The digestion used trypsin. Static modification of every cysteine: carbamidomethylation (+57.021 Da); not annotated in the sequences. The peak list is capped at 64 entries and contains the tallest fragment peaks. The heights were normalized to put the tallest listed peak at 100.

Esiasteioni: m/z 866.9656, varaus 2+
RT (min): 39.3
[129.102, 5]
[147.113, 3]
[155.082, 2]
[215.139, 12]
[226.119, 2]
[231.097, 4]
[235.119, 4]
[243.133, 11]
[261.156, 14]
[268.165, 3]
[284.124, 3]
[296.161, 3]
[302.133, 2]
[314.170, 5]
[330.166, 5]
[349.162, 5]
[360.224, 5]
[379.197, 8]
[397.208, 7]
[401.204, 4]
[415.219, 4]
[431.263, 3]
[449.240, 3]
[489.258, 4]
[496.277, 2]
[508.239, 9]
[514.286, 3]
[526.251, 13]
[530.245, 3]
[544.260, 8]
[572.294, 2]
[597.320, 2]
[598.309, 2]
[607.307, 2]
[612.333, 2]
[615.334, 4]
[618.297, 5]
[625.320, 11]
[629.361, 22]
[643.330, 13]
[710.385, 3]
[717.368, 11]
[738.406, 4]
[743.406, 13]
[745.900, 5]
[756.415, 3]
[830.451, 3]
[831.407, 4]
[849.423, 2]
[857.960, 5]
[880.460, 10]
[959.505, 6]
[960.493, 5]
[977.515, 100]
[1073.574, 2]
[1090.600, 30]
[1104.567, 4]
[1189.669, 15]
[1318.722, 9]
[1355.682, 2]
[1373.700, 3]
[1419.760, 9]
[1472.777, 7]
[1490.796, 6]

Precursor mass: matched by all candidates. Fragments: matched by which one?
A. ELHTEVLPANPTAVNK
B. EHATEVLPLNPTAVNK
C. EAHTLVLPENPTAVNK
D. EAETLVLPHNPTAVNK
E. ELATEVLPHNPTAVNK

ELATEVLPHNPTAVNK, listed as E.

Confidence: 99%
Peaks accounted for:
* 977.515 = y9
* 1090.600 = y10
* 629.361 = y6
* 1189.669 = y11
* 261.156 = y2
* 743.406 = y7
* 526.251 = b5-H2O
* 643.330 = b6
* 215.139 = a2
* 625.320 = b6-H2O
* 243.133 = b2
* 880.460 = y8
* 1419.760 = y13
* 1318.722 = y12
* 544.260 = b5
* 1472.777 = b14
* 397.208 = b4-H2O
* 959.505 = y9-H2O
* 1490.796 = y14
* 330.166 = TEV internal
* 960.493 = y9-NH3
* 349.162 = PHN internal
* 314.170 = b3
* 857.960 = p-H2O(2+)
* 360.224 = y3
* 129.102 = y1-H2O
* 745.900 = y14(2+)
* 618.297 = PHNPTA internal
* 1104.567 = b10
* 415.219 = b4
* 235.119 = PH internal
* 489.258 = y9(2+)
* 401.204 = ATEV internal
* 738.406 = b7-H2O
* 615.334 = a6
* 231.097 = TE internal
* 710.385 = y13(2+)
* 1373.700 = b13
* 147.113 = y1
* 296.161 = b3-H2O
* 431.263 = y4
* 756.415 = b7
* 284.124 = ATE-H2O internal
* 302.133 = ATE internal
* 612.333 = y6-NH3
* 1355.682 = b13-H2O
* 1073.574 = y10-NH3